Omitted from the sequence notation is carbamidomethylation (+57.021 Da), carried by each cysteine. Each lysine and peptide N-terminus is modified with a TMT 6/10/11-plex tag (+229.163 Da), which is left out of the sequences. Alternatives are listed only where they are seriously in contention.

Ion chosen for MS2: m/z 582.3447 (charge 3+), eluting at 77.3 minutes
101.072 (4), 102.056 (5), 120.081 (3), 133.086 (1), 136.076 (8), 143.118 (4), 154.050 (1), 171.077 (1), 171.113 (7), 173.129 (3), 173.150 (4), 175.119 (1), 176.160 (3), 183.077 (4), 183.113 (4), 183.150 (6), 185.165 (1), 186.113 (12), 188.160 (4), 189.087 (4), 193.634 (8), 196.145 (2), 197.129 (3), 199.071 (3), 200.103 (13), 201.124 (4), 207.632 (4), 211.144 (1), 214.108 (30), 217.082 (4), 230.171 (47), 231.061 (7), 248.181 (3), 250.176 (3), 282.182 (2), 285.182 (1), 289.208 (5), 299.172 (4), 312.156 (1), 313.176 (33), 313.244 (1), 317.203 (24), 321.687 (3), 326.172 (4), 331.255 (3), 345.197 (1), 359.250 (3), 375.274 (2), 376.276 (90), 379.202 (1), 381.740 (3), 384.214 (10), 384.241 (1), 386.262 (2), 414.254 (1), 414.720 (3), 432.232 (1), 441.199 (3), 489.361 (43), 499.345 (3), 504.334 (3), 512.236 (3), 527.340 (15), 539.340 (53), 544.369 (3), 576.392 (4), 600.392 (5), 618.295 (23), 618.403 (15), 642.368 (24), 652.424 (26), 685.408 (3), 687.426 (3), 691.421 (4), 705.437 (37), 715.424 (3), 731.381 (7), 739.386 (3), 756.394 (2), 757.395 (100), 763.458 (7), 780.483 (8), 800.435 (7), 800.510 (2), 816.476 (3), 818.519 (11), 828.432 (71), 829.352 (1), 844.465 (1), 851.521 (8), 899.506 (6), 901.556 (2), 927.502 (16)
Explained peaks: 376.276 y1 +K | 489.361 y2 +L | 576.392 y3 +S | 691.421 y4 +D | 901.556 y6 +PL | 345.197 b1 +D | 432.232 b2 +S | 618.295 b4 +AD | 731.381 b5 +L | 844.465 b6 +L | 359.250 y1-NH3 | 317.203 a1 | 326.172 internal PLD | 230.171 intact tag
Likeliest peptide: DSADLLPLDSLK, near certain
Modified residues: only the fixed ones
Share of listed intensity explained: 27%
Observed mass: 1744.012 Da
Residues the ladder does not order: A3-D4, P7-L8

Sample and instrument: The biological material was derived from Mus musculus. Protease: trypsin. Measured on Q Exactive HF.